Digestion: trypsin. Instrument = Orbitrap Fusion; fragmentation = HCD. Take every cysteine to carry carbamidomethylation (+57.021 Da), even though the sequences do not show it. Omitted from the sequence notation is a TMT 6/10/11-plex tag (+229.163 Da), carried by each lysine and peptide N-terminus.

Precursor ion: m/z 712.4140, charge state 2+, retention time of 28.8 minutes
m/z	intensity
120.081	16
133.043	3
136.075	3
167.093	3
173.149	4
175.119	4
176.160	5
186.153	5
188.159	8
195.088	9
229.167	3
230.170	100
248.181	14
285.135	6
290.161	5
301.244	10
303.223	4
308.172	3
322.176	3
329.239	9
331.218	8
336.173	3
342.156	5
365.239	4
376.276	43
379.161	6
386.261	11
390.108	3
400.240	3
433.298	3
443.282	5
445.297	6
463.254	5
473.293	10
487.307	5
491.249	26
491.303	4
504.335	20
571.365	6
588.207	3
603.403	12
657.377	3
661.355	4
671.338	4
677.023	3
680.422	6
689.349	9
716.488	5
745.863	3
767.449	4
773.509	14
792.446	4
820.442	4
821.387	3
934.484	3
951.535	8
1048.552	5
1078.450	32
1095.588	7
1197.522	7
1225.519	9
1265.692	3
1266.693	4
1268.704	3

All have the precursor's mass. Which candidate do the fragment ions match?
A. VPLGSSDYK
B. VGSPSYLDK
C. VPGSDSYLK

(B)

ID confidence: high
Assignments: 136.075 = imm(Y) | 230.170 = intact tag | 301.244 = a1 | 329.239 = b1 | 376.276 = y1 | 386.261 = b2 | 445.297 = a3 | 473.293 = b3 | 491.303 = y2 | 657.377 = b5 | 767.449 = y4 | 792.446 = a6 | 820.442 = b6 | 951.535 = y6 | 1048.552 = b8 | 1095.588 = y8
Probable second peptide in the scan: TCPTCNDFHGLVQK/3 at m/z 712.36, with 491.249 = b2 | 504.335 = y2 | 603.403 = y3 | 689.349 = b4 | 716.488 = y4 | 773.509 = y5 | 1078.450 = b7 | 1225.519 = b8